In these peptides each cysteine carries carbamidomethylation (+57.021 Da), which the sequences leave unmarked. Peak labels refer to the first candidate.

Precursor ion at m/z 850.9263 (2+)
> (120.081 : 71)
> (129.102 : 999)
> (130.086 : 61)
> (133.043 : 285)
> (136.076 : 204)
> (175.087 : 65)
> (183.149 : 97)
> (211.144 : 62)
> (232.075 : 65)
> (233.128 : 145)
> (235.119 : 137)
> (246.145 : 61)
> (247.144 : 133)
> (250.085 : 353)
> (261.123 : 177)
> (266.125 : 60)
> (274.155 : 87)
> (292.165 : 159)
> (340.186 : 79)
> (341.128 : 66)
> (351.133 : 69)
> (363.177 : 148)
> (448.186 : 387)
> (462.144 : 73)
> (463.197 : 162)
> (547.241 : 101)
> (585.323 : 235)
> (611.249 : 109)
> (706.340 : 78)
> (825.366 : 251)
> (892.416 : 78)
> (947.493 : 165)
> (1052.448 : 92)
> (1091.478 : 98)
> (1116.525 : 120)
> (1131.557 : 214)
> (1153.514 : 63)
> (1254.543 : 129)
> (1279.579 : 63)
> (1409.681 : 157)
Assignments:
246.145	y2 +NL
585.323	y5 +PIE
947.493	y8 +PHQ
1409.681	y11 +PYW(+15.99)
292.165	b2 +KY
1116.525	b8
1131.557	y9-H2O
274.155	b2-H2O
340.186	int(PIE)
363.177	int(PHQ)
463.197	int(PYW(+15.99))
825.366	int(PYW(+15.99)PHQ)
136.076	imm(Y)
Best hit: KYPYW(+15.99)PHQPIENL
Assignment confidence: 35%
Alternative assignments: none in contention

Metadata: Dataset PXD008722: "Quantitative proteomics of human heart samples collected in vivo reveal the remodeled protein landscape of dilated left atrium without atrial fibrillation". The sample derives from Homo sapiens. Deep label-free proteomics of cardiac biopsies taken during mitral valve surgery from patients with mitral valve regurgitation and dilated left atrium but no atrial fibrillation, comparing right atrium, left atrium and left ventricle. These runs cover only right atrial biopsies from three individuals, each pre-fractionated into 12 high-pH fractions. The sample: material: right atrium biopsy; clinical group: mitral valve regurgitation; fraction: 9. The proteins underwent trypsin digestion. MS/MS on Q Exactive, fragmentation by HCD.